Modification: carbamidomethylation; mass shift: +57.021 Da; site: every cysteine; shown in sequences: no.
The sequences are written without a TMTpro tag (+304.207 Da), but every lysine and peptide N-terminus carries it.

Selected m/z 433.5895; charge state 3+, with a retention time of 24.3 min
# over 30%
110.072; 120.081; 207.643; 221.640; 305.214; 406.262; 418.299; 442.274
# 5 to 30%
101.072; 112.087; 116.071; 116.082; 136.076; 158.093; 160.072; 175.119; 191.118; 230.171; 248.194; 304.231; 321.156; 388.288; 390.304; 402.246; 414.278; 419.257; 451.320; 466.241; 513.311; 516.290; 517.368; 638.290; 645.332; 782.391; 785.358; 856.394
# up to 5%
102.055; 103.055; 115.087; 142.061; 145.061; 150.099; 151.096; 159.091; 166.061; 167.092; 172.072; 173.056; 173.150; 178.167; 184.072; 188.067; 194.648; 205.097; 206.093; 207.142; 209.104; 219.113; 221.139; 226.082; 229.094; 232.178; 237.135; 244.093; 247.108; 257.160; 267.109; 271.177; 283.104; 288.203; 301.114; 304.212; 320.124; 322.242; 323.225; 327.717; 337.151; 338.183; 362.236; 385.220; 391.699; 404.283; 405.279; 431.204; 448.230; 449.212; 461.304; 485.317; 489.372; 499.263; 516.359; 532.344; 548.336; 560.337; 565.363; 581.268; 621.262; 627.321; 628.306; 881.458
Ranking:
#1 IVHENGGIR (very strong)
Mods: only the fixed ones | Calculated mass: 1297.7427 Da | Intensity explained: 40% | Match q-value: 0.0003 | Measured neutral mass: 1297.747 Da | Stretches of unproven order: none
Peak identities: 175.119: y_1 +R; 288.203: y_2 +I; 402.246: y_4 +GG; 516.290: y_5 +N; 645.332: y_6 +E; 782.391: y_7 +H; 391.699: y_7(2+); 881.458: y_8 +V; 418.299: b_1 +I; 517.368: b_2 +V; 327.717: b_3(2+) +H; 158.093: y_1-17; 271.177: y_2-17; 385.220: y_4-17; 499.263: y_5-17; 627.321: y_6-18; 628.306: y_6-17; 390.304: a_1; 489.372: a_2; 229.094: int. NGG; 283.104: int. ENG-18; 301.114: int. ENG; 102.055: imm E; 110.072: imm H; 112.087: imm R-17; 305.214: whole tag

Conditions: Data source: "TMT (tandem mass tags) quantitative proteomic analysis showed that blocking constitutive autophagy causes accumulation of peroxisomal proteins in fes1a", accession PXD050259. Organism: Arabidopsis thaliana. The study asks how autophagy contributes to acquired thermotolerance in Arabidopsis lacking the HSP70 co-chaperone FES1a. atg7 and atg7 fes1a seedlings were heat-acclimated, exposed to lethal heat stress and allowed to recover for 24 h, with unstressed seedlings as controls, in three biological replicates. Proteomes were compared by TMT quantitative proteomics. Conditions of this sample: material: seedlings; medium: MS solid medium. The protein sample was treated with trypsin for digestion. The measurements used Q Exactive HF as the mass spectrometer and HCD for fragmentation.